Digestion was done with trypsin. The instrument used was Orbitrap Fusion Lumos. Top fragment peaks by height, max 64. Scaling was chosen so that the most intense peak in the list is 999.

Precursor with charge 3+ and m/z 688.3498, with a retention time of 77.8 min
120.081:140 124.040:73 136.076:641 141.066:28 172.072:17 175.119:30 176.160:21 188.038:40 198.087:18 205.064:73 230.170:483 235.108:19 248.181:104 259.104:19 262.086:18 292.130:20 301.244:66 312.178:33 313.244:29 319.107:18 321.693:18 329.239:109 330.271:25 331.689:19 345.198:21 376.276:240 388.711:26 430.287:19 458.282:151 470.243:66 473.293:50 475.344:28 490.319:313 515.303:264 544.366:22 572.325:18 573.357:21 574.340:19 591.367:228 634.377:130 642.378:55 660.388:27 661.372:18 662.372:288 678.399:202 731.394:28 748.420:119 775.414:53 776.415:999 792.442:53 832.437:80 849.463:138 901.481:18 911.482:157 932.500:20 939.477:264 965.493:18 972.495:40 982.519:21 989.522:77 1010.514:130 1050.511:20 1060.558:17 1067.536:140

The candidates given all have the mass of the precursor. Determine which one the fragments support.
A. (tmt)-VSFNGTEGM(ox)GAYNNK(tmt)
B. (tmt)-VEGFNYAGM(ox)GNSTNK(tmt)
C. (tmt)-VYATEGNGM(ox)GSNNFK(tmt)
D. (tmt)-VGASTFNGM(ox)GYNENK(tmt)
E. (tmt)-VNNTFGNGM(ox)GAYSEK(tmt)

Final answer: B, (tmt)-VEGFNYAGM(ox)GNSTNK(tmt). b and y ion matches: 3 for A, 14 for B, 2 for C, 4 for D and 2 for E.

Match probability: 99%
Fragment ions: 120.08 Imm-F; 136.08 Imm-Y; 172.07 int GN; 205.06 int GM(ox); 230.17 whole tag; 235.11 int YA; 259.10 int GNS; 262.09 int GM(ox)G; 292.13 int YAG; 301.24 a1; 319.11 int M(ox)GN; 329.24 b1; 376.28 y1; 430.29 a2; 458.28 b2; 473.29 y2-NH3; 490.32 y2; 515.30 b3; 573.36 y3-H2O; 574.34 y3-NH3; 591.37 y3; 634.38 a4; 660.39 y4-H2O; 661.37 y4-NH3; 662.37 b4; 678.40 y4; 748.42 a5; 775.41 y5-NH3; 776.42 b5; 792.44 y5; 832.44 y6-NH3; 849.46 y6; 911.48 a6; 932.50 y7-CH4SO; 939.48 b6; 982.52 a7; 989.52 y8-CH4SO; 1010.51 b7; 1050.51 b8-NH3; 1060.56 y9-CH4SO; 1067.54 b8